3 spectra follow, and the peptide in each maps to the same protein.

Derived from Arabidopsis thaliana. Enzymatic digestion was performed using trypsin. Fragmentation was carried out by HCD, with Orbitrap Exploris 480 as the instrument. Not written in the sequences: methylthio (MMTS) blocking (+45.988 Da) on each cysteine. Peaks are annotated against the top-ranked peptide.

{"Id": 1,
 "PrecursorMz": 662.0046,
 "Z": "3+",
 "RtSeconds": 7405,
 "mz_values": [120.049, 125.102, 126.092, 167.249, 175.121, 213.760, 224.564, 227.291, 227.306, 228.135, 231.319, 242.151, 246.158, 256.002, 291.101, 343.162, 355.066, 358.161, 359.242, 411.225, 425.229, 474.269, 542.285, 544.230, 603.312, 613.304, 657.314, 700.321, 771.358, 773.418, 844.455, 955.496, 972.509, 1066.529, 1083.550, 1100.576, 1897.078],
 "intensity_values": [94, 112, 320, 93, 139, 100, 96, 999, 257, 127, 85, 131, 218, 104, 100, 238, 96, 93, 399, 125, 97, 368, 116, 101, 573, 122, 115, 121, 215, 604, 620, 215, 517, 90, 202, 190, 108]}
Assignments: y(1) = 175.121; y(2) = 246.158; y(3) = 359.242; y(4) = 474.269; y(5) = 603.312; y(6) = 773.418; y(7) = 844.455; y(8) = 972.509; y(9) = 1100.576; b(2) = 228.135; b(3) = 343.162; b(6) = 700.321; b(7) = 771.358; y(8)-NH3 = 955.496; y(9)-NH3 = 1083.550; y(9)-NH3^2 = 542.285; int. LQ = 242.151; int. DLE = 358.161; imm. K(ac)-NH3 = 126.092
Proposed peptide: LNDLEDALQQAK(ac)EDLAR, 90%

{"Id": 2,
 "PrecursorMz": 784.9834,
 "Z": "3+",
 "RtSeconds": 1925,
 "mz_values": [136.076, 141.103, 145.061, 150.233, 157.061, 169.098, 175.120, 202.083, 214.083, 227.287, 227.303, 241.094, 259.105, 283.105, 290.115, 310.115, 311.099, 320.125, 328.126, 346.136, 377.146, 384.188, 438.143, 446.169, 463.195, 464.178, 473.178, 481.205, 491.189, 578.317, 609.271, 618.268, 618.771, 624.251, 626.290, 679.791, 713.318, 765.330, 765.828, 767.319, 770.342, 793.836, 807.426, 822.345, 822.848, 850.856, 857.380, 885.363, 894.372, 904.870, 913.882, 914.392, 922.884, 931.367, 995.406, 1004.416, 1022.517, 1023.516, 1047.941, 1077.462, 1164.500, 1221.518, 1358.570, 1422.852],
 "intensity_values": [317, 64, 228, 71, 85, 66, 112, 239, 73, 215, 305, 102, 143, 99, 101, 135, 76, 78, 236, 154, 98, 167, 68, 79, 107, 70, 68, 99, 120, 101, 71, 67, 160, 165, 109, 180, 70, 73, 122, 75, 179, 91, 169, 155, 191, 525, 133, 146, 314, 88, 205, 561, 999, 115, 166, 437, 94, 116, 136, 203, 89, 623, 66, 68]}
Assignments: y(1) = 175.120; y(6) = 626.290; y(7) = 713.318; y(8) = 770.342; y(9) = 857.380; y(10) = 914.392; y(11) = 1077.462; y(12) = 1164.500; y(13) = 1221.518; y(14) = 1358.570; y(14)^2 = 679.791; y(17)^2 = 765.330; y(18)^2 = 793.836; y(19)^2 = 822.345; y(20)^2 = 850.856; y(21)^2 = 894.372; y(22)^2 = 922.884; y(23)^2 = 1004.416; y(24)^2 = 1047.941; b(2) = 145.061; b(3) = 202.083; b(4) = 259.105; b(5) = 346.136; y(6)-NH3 = 609.271; y(21)-H2O^2 = 885.363; y(22)-H2O^2 = 913.882; y(23)-H2O^2 = 995.406; b(4)-H2O = 241.094; b(5)-H2O = 328.126; b(6)-H2O = 491.189; imm. Y = 136.076; y(17)^2 13C = 765.828; y(19)^2 13C = 822.848
Proposed peptide: SGGGSYGSGGGGGGHGSYGSGSSSGGYR, 99%

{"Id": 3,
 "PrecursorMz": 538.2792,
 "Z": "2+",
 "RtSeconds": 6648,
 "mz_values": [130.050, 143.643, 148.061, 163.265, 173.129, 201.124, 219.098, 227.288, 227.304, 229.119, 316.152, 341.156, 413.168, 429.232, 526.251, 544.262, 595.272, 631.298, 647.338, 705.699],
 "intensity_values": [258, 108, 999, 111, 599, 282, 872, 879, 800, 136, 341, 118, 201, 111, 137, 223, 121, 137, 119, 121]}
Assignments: y(1) = 148.061; y(2) = 219.098; b(2) = 201.124; b(3) = 316.152; b(4) = 429.232; b(5) = 544.262; b(6) = 631.298; y(1)-H2O = 130.050; b(5)-H2O = 526.251; a(2) = 173.129; int. LD = 229.119
Proposed peptide: SLDLDSIIAE, 99%

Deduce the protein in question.
Keratin, type II cytoskeletal 1 (KRT1, P04264, Homo sapiens).

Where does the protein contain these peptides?
SLDLDSIIAE (344-353), LNDLEDALQQAKEDLAR (444-460), SGGGSYGSGGGGGGHGSYGSGSSSGGYR (561-588).

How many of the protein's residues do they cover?
The covered part amounts to 55 of 644 residues (9%).